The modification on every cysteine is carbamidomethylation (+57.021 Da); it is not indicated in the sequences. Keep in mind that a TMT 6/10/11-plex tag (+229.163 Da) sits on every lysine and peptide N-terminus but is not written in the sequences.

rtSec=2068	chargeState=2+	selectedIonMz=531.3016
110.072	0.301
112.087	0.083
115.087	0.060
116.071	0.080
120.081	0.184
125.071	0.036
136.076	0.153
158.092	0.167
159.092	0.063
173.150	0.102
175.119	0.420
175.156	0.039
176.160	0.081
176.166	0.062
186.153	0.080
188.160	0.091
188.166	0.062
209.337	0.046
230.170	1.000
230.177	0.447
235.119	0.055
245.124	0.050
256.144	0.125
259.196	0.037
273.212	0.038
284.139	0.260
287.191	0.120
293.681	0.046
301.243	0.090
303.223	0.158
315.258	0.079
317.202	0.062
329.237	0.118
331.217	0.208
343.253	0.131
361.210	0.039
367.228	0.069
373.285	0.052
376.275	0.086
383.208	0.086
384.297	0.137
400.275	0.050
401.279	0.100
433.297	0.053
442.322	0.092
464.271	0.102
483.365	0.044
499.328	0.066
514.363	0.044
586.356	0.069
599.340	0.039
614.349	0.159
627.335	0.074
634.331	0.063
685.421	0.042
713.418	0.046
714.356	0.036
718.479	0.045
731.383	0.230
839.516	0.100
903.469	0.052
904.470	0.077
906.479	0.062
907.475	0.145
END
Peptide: TPWVSSR (confidence 0.98)
Modified residues: only the fixed ones | Chemical formula: C45[13C]4H77N12[15N]O13 | Theoretical neutral mass: 1060.5868 Da | Error: +1.7 ppm | Share of listed intensity explained: 40% | Backbone bonds with an ion: 5 of 6 | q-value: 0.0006 | Protein's organism: Homo sapiens | Neutral mass: 1060.589 Da | Stretches of unproven order: none
Ion assignments: 112.087 [Imm-R-17]; 158.092 [y1-17]; 159.092 [Imm-W]; 175.119 [y1]; 230.170 [intact tag]; 245.124 [y2-17]; 303.223 [a1]; 331.217 [b1]; 383.208 [PWV internal]; 400.275 [a2]; 586.356 [a3]; 614.349 [b3]; 634.331 [y5]; 685.421 [a4]; 713.418 [b4]; 714.356 [y6-17]; 731.383 [y6]

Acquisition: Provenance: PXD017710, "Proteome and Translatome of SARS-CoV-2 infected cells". Sample origin: Homo sapiens. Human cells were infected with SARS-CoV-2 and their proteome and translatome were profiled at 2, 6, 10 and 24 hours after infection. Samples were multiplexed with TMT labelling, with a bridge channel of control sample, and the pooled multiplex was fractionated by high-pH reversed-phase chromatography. Experimental condition: run type: fraction series; material: cells; fraction: 7. Enzyme used for proteolysis: trypsin. Mass spectrometer Q Exactive HF, fragmentation HCD.